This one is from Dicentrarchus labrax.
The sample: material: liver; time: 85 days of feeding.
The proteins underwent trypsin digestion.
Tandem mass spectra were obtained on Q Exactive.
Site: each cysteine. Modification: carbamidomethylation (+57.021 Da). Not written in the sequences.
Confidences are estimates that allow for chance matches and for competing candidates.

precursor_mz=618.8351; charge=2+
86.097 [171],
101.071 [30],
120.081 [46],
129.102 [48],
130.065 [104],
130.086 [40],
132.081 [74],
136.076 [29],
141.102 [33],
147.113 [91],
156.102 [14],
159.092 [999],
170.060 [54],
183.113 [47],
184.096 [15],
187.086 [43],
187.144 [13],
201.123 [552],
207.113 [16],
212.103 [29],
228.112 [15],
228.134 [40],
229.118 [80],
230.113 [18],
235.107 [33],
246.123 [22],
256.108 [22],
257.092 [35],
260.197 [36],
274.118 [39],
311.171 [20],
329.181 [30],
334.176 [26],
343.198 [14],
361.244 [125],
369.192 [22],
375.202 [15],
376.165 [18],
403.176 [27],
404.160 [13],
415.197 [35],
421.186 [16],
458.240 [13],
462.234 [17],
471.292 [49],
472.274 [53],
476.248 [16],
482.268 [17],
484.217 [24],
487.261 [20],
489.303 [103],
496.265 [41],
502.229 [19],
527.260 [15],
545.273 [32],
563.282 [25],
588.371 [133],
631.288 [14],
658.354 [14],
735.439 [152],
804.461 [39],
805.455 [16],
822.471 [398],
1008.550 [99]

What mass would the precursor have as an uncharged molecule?
Neutral mass = 2 × (m/z − 1.00728) = 1235.656 Da.

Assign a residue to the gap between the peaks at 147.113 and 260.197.
The observed gap, 113.084, agrees with the residue mass of leucine or isoleucine (L/I), 113.084.

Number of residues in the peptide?
The peptide has 10 residues.

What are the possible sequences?
DLWSFVQTLK
ID confidence: 0.99

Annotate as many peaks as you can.
86.097 immonium L/I | 101.071 immonium Q | 120.081 immonium F | 129.102 y1-H2O | 130.086 y1-NH3 | 147.113 y1 | 159.092 immonium W | 201.123 a2 | 207.113 internal SF-CO | 212.103 internal QT-H2O | 228.134 internal VQ | 229.118 b2 | 230.113 internal QT | 235.107 internal SF | 246.123 internal WS-CO | 256.108 internal WS-H2O | 260.197 y2 | 274.118 internal WS | 311.171 internal VQT-H2O | 329.181 internal VQT | 334.176 internal SFV | 343.198 internal QTL | 361.244 y3 | 375.202 internal FVQ | 403.176 internal WSF-H2O | 415.197 b3 | 421.186 internal WSF | 462.234 internal SFVQ | 471.292 y4-H2O | 472.274 y4-NH3 | 476.248 internal FVQT | 484.217 b4-H2O | 489.303 y4 | 496.265 y8-NH3 2+ | 502.229 b4 | 588.371 y5 | 631.288 b5-H2O | 735.439 y6 | 804.461 y7-H2O | 822.471 y7 | 1008.550 y8

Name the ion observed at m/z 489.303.
The ion y4 accounts for m/z 489.303: the last 4 residues (QTLK), charge 1+.

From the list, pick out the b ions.
b2, b3 and b4.

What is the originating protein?
Nucleophosmin (npm1b, A0A8C4EUG0), residues 284 to 293.